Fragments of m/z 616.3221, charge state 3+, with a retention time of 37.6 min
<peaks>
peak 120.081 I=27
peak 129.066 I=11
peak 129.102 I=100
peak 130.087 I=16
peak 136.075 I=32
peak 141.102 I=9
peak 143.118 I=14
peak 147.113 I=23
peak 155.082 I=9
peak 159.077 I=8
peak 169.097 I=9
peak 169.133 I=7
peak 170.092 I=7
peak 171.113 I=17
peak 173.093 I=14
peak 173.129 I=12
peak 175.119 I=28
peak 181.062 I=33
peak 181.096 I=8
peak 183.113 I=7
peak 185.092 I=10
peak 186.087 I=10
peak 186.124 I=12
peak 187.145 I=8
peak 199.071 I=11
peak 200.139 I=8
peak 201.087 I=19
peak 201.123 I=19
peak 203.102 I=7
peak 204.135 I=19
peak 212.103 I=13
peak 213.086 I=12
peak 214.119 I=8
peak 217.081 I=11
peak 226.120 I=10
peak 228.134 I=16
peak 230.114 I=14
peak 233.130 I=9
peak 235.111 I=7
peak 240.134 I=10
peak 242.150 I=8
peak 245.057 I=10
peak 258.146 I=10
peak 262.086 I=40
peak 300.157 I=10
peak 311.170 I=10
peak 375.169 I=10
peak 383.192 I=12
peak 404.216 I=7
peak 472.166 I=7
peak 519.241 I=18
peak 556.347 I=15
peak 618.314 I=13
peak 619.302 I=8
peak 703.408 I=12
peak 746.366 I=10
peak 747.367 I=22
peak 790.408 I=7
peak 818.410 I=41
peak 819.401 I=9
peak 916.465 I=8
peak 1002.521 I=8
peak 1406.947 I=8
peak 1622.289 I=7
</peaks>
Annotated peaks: 147.113 = y1 +K, 204.135 = y2 +G, 404.216 = y4 +AE, 519.241 = y5 +D, 618.314 = y6 +V, 746.366 = y7 +Q, 916.465 = y9 +AV, 186.124 = b2 +KG, 747.367 = b8, 818.410 = b9 +A, 1002.521 = b11 +LA, 129.102 = y1-H2O, 130.087 = y1-NH3, 169.097 = b2-NH3, 214.119 = b5-H2O++, 790.408 = a9, 212.103 = int(GTA-H2O), 230.114 = int(GTA)
First choice: KGTASTSNALAVQVDAEGK
P(correct): 0.99
Calculated mass: 1845.9432 Da
Error: +0.7 ppm
Intensity explained: 37%

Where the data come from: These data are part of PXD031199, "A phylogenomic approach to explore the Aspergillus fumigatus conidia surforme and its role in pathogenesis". Experimental condition: material: conidial surface peptides (trypsin shaving); medium: potato dextrose agar. Peptides were generated by digestion with trypsin. The instrument in this experiment was Q Exactive HF.